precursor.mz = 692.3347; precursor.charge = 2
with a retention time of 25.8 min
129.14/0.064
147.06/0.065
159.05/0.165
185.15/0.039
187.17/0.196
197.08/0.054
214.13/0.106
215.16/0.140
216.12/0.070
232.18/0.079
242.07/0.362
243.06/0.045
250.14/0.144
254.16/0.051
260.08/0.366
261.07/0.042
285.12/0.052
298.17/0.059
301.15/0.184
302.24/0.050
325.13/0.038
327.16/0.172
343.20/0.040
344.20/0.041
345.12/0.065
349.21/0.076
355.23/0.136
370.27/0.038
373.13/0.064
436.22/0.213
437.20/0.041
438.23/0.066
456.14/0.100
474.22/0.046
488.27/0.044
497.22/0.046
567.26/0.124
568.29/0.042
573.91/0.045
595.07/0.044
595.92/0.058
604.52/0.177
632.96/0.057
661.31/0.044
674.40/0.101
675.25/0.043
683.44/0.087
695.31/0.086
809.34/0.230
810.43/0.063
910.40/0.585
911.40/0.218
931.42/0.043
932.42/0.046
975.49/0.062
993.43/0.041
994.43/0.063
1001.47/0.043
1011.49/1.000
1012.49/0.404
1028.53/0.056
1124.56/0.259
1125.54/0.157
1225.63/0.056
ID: TGTLTTNQMSVCK - 0.99
Modified residues: none; Chemical formula: C55H98N16O21S2; Monoisotopic mass: 1382.6534 Da; Mass error: +1.1 ppm; Explained intensity: 72%; Backbone bonds with an ion: 11 of 12; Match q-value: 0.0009; Source protein: Sarcoplasmic/endoplasmic reticulum calcium ATPase 1 (ATP2A1, O14983); Position in protein: 353-365; Species: Homo sapiens; Precursor neutral mass: 1382.655 Da; Order not shown by the fragments: T1-G2
Matched peaks: 1011.49 y9, 910.40 y8, 1012.49 y9 13C, 260.08 b3, 242.07 b3-H2O, 1124.56 y10, 809.34 y7, 911.40 y8 13C, 436.22 y4, 604.52 y11-H2O^2, 159.05 b2, 1125.54 y10 13C, 250.14 y2, 355.23 b4-H2O, 567.26 y5, 456.14 b5-H2O, 683.44 p-H2O^2, 695.31 y6, 349.21 y3, 147.06 y1, 345.12 a4, 129.14 y1-H2O, 373.13 b4, 810.43 y7 13C, 994.43 y9-NH3, 1225.63 y11, 474.22 b5, 661.31 a7, 931.42 b9-NH3, 568.29 y5 13C, 993.43 y9-H2O, 437.20 y4 13C

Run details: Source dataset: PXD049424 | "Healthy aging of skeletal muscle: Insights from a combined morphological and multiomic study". The sample was obtained from Homo sapiens. The sample: material: skeletal muscle biopsy; clinical group: healthy (no neuromuscular disorder); extract: whole tissue protein lysate, tryptic digest. Cleavage enzyme: trypsin. The instrument in this experiment was Orbitrap Fusion Lumos; ions were fragmented by HCD. Fragment tolerance: 0.5 m/z.